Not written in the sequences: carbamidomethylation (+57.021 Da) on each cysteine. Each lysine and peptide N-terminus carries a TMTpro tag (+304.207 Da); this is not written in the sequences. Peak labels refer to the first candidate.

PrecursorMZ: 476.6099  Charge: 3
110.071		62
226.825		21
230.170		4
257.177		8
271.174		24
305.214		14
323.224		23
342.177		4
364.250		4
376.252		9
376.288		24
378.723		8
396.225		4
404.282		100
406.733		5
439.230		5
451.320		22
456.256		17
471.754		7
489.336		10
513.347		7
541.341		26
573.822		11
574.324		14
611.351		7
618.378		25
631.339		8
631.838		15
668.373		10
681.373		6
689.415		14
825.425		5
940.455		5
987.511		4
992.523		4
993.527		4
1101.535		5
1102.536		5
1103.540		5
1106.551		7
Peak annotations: b3 (618.378), y1 (451.320), tag ion (305.214), b4 (689.415), y3 (668.373), b2 (489.336), b1 (376.252), y2 (611.351)
Possible peptides: {"ALEAAGCK": 0.99}
Mods: only the fixed ones | Monoisotopic mass: 1426.8099 Da | Precursor mass error: -1.4 ppm | Cleavages seen: 7 of 7 | Protein match: Succinate--CoA ligase [ADP-forming] subunit alpha (sucD, Q6MGW0) | Protein positions: 265-272 | Species: Bdellovibrio bacteriovorus | Stretches of unproven order: none

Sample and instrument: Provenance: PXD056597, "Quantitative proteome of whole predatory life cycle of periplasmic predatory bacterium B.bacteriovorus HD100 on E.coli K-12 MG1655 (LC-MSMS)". The biological material was derived from Bdellovibrio bacteriovorus HD100. Recorded for this sample: strain: HD100 and K-12 MG1655; material: cell pellet; genotype: wild type; medium: Ca/HEPES buffer. Proteins were proteolysed with trypsin. These spectra were measured on Orbitrap Fusion Lumos.